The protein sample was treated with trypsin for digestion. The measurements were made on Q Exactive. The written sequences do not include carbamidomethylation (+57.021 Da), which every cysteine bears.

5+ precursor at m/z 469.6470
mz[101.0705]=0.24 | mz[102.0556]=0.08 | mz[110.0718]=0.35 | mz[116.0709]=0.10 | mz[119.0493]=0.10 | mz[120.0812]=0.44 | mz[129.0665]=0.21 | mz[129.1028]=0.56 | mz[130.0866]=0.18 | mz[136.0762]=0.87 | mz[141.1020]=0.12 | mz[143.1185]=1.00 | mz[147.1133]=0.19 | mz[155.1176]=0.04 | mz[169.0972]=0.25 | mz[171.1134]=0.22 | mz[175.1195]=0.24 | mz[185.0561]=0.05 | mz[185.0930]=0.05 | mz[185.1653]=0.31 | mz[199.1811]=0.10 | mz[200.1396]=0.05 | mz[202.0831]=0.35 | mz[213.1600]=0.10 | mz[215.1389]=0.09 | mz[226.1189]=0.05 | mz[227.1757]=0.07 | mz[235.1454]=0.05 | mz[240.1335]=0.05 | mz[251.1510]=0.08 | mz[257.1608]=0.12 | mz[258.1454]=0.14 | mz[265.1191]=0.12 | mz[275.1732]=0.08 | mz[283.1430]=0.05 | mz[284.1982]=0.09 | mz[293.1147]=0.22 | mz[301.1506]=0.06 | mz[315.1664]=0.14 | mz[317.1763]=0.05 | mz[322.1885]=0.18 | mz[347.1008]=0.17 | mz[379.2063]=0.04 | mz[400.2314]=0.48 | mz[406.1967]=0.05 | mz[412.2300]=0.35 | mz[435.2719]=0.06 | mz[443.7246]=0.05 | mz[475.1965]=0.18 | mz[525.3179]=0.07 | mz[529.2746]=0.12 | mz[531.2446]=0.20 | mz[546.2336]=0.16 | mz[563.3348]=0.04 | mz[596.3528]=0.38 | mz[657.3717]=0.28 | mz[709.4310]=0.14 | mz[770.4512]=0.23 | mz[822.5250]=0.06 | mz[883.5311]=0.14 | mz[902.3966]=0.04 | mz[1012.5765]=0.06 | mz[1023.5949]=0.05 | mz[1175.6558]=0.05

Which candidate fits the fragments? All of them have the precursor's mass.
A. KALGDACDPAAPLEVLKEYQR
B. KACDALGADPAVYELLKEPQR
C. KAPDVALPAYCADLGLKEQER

Pick B, KACDALGADPAVYELLKEPQR. b and y ions that find a matching peak: 2 for A, 12 for B and 2 for C.

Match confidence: 0.99
Interpreted peaks:
- immonium Q, 101.0705
- immonium E, 102.0556
- immonium Y, 136.0762
- y1, 175.1195
- b2, 200.1396
- int ACD, 347.1008
- y3, 400.2314
- int YEL, 406.1967
- b4, 475.1965
- y4, 529.2746
- b5, 546.2336
- y5, 657.3717
- y6, 770.4512
- y7, 883.5311
- b9, 902.3966
- y8, 1012.5765
- y9, 1175.6558
Likely also present: GLLVSNLIAIHQK/3 at m/z 469.29, with y1 147.1133, b2 171.1134, y2 275.1732, b3 284.1982, y3 412.2300, y4 525.3179, y5 596.3528, y6 709.4310, y7 822.5250, y9 1023.5949